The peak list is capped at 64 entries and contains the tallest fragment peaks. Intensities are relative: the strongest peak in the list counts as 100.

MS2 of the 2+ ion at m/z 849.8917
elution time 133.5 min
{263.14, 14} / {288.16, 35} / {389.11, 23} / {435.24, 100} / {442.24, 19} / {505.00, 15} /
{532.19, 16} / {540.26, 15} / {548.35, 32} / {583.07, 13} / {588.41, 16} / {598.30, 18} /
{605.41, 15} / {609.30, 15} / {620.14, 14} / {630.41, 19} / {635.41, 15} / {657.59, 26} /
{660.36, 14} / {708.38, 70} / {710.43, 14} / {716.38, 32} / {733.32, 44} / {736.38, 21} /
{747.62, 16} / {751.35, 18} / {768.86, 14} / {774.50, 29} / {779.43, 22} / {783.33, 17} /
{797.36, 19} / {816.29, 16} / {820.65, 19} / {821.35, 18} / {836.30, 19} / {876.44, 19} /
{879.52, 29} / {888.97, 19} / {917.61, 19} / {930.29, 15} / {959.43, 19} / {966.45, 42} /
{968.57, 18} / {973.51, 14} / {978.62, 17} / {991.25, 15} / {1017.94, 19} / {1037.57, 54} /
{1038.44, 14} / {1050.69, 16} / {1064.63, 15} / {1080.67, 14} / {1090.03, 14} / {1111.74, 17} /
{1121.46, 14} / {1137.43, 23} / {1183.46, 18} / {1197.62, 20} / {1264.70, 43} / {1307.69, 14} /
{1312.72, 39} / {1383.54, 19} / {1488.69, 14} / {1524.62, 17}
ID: IDSADC(+57.02)AEEC(+57.02)LFIR
Est. probability: 90%
Competing matches: none found
Mods: carbamidomethylation on C6 and carbamidomethylation on C10; Theoretical neutral mass: 1697.7389 Da; Precursor mass error: +17.6 ppm; Matched intensity: 35%; Backbone bonds with an ion: 9 of 13; Neutral mass: 1697.769 Da; Order not fixed by the main ion series: I1-S3, F12-I13
Marked peaks:
ion	m/z
y3	435.24
y5	708.38
y8	1037.57
b7	733.32
y7	966.45
y10	1312.72
y2 or a3	288.16
y4	548.35
y9	1197.62
y11	1383.54
b13	1524.62
b9	991.25
y8 isotope	1038.44

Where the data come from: Sample organism: Leishmania donovani. Deep proteome profiling of Leishmania donovani HU3 promastigotes used for proteogenomic re-annotation of the genome, including new protein-coding genes, N-terminal extensions and post-translational modifications. A single cultured sample was digested by different procedures (S-Trap or in-gel, trypsin or chymotrypsin) and analysed by LC-MS/MS; there are no experimental groups. Sample details: strain: HU3; material: promastigote cells; time: mid-logarithmic growth phase; medium: RPMI with 10% fetal bovine serum and hemin. Proteolytic enzyme: trypsin. Analysis was carried out on LTQ Orbitrap Velos. Low-resolution MS/MS; allow 0.5 m/z on fragment masses.